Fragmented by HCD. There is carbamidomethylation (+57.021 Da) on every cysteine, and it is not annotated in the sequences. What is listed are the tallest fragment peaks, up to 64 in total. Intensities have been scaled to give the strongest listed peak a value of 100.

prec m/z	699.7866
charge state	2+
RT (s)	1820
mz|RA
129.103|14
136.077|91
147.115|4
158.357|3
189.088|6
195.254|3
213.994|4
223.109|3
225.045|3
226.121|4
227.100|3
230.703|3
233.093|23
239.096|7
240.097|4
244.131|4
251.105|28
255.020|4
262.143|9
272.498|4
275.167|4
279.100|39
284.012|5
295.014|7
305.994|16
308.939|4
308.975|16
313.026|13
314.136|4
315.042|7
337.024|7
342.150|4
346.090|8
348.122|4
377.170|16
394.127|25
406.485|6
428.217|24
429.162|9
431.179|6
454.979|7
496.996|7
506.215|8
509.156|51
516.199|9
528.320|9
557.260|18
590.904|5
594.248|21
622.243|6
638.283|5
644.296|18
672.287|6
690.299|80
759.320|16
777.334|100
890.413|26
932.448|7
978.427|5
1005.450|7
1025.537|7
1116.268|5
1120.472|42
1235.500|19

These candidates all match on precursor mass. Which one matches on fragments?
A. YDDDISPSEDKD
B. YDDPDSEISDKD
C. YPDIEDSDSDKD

The answer is A.

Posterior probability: 0.99
Assignments: imm(Y) = 136.077 | y2-H2O+ = 244.131 | a2+ = 251.105 | y2+ = 262.143 | b2+ = 279.100 | internal-PSE = 314.136 | internal-DDD = 346.090 | y3+ = 377.170 | b3+ = 394.127 | internal-PSED = 429.162 | internal-DDIS = 431.179 | y4+ = 506.215 | b4+ = 509.156 | internal-PSEDK = 557.260 | a5+ = 594.248 | b5+ = 622.243 | y6-H2O+ = 672.287 | y6+ = 690.299 | y7-H2O+ = 759.320 | y7+ = 777.334 | y8+ = 890.413 | y9+ = 1005.450 | y10+ = 1120.472 | y11+ = 1235.500